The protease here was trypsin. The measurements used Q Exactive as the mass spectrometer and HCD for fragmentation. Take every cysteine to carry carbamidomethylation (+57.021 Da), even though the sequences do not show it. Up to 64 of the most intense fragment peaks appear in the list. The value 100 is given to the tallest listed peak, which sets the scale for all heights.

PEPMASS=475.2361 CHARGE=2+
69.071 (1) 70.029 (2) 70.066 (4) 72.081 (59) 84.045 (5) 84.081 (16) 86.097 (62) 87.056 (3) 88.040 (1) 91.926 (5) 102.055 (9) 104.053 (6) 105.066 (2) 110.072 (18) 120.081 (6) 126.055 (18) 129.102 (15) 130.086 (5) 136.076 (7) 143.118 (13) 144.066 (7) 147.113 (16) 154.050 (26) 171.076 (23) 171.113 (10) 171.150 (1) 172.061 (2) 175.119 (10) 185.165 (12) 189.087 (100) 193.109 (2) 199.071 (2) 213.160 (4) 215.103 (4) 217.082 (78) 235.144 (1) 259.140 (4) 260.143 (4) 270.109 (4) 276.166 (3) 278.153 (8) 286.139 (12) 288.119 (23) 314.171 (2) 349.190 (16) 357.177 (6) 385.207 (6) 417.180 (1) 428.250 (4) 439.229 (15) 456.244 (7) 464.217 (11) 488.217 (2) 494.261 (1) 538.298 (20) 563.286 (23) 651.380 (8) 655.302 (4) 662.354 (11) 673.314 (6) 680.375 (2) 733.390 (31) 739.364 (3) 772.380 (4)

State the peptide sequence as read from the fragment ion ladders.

For precursor m/z 475.2361 and charge 2+: neutral mass 948.458 Da.

y ladder as read from the C-terminus, with water plus a proton (19.018) as the base:
y1 147.113: +128.095 = K
y2 278.153: +131.040 = M
y3 349.190: +71.037 = A
y4 464.217: +115.027 = D
y5 563.286: +99.069 = V
y6 662.354: +99.068 = V
y7 733.390: +71.036 = A
Gap from the last y ion to MH+: 216.07 = a gap (could be D + T, or E + S, in either order)

b ladder, starting at 1.007 for a proton, read from the N-terminus:
b2 217.082: +216.075 = a gap (could be D + T, or E + S, in either order)
b3 288.119: +71.037 = A

Combined: (216.075 Da)AVVDAMK. These steps give only the mass of each gap.

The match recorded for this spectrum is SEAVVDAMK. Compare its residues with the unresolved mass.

SE weighs 216.075, for the gap of 216.075.
Total: 948.459 Da calculated, 948.458 Da from the precursor.

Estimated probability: 0.99
Peak assignments: 72.081: immonium V, 84.045: immonium E-18, 84.081: immonium K-17, 88.040: immonium D, 102.055: immonium E, 104.053: immonium M, 129.102: y1-18, 130.086: y1-17, 143.118: int(AV-28), 147.113: y1, 171.113: int(AV), 189.087: a2, 199.071: b2-18, 215.103: int(VD), 217.082: b2, 260.143: y2-18, 270.109: b3-18, 278.153: y2, 286.139: int(VDA), 288.119: b3, 314.171: int(VVD), 349.190: y3, 385.207: int(AVVD), 417.180: int(VDAM), 464.217: y4, 563.286: y5, 662.354: y6, 733.390: y7
Likely also present: KAEEAGSVIVYTR (3+, m/z 474.92): 175.119: y1, 276.166: y2, 439.229: y3, 538.298: y4, 651.380: y5, 673.314: b7, 772.380: b8